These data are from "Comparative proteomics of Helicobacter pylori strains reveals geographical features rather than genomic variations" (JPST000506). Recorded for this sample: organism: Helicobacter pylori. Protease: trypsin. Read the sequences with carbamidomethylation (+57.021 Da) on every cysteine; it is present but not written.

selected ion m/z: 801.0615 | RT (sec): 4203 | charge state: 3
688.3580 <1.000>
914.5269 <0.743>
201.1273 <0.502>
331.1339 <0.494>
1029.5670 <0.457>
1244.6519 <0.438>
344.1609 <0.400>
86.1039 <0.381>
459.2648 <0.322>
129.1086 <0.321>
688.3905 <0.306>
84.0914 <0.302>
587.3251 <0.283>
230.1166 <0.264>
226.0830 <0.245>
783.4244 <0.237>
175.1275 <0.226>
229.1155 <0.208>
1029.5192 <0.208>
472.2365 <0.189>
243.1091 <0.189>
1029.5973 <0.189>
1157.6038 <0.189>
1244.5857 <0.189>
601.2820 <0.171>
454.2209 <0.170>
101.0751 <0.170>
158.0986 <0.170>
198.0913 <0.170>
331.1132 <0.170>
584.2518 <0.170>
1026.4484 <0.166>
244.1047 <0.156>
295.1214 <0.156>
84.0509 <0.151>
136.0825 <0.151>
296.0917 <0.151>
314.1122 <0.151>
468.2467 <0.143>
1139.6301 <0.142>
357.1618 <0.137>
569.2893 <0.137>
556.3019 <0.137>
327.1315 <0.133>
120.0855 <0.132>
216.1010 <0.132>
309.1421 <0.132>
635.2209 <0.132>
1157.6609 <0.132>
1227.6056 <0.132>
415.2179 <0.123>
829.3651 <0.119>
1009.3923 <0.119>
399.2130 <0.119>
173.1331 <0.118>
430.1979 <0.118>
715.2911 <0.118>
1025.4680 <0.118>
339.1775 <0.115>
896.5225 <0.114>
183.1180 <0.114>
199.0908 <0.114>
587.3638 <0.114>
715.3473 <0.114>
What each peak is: 459.2648: y4, 587.3251: y5 +Q, 688.3580: y6 +T, 914.5269: y8 +IL, 1029.5670: y9 +N(deam), 1157.6038: y10 +Q, 1244.6519: y11 +S, 229.1155: b2 +DL, 472.2365: b4 +KD, 601.2820: b5 +E, 829.3651: b7 +NN, 1244.5857: b11, 783.4244: y7-H2O, 896.5225: y8-H2O, 1139.6301: y10-H2O, 1227.6056: y11-NH3, 454.2209: b4-H2O, 584.2518: b5-NH3, 1026.4484: b9-H2O, 201.1273: a2, 216.1010: QS internal, 230.1166: TQ internal, 243.1091: NQ internal
Plausible peptides:
1. DLKDENNQSLSQN(deam)ILTQNVAR, probability 98%
Modifications: deamidation on N13
Molecular formula: C98H165N31O39
Calculated monoisotopic mass: 2400.1881 Da
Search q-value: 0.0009
Observed mass: 2400.163 Da